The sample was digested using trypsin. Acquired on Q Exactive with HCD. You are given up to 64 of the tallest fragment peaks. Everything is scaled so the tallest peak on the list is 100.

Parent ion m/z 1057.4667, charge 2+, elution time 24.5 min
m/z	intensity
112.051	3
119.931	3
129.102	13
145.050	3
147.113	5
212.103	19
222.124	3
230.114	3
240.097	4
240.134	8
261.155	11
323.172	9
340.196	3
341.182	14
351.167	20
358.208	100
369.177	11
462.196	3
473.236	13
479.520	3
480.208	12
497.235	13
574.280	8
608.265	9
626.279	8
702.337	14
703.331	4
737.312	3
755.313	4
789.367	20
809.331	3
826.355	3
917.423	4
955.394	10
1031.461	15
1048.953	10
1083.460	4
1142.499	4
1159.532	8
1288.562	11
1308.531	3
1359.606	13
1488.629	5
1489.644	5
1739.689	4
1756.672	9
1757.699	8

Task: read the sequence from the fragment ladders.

The uncharged mass of the precursor at m/z 1057.4667 (2+) is 2112.919 Da.

y series | from C-terminus | start H2O + H+ (19.018):
y1 147.113: +128.095 = K
y2 261.155: +114.042 = N
y3 358.208: +97.053 = P
y4 473.236: +115.028 = D
y5 574.280: +101.044 = T
y 702.337: +128.057 = perhaps Q, or A + G (order unknown)
y 789.367: +87.030 = S
y 917.423: +128.056 = Q
y 1031.461: +114.038 = N
y 1159.532: +128.071 = Q
y 1288.562: +129.030 = E
y 1359.606: +71.044 = A
From the last y ion up to MH+: 754.32 = a gap, not read here

For the b series, read from the N-terminus and start from a proton (1.007):
b 240.134: +239.127 = a gap, not read here
b 369.177: +129.043 = E
b 497.235: +128.058 = Q
b 626.279: +129.044 = E
b 755.313: +129.034 = E
b 826.355: +71.042 = A
b 955.394: +129.039 = E
b 1083.460: +128.066 = Q

These singly charged ions give only part of the sequence: [239.127]EQEEAEQNQS[128.057]TDPNK.

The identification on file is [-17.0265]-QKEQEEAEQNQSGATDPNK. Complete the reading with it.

Gap 239.127 -> [-17.0265]-QK (239.127)
Gap 128.057 -> GA (128.059)
The peptide's calculated mass is 2112.920 Da.

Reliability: 99%
Annotated peaks:
mz,ion
147.113,y1+
261.155,y2+
358.208,y3+
473.236,y4+
574.280,y5+
702.337,y7+
789.367,y8+
917.423,y9+
1031.461,y10+
1159.532,y11+
1288.562,y12+
1359.606,y13+
1488.629,y14+
240.134,b2+
369.177,b3+
497.235,b4+
626.279,b5+
755.313,b6+
826.355,b7+
955.394,b8+
1083.460,b9+
129.102,y1-H2O+
340.196,y3-H2O+
1142.499,y11-NH3+
222.124,b2-H2O+
351.167,b3-H2O+
480.208,b4-NH3+
608.265,b5-H2O+
737.312,b6-H2O+
809.331,b7-NH3+
1308.531,b11-NH3+
1739.689,b16-NH3+
341.182,a3+
1048.953,precursor-NH3++
212.103,PN internal
230.114,GAT internal
1489.644,y14+ M+1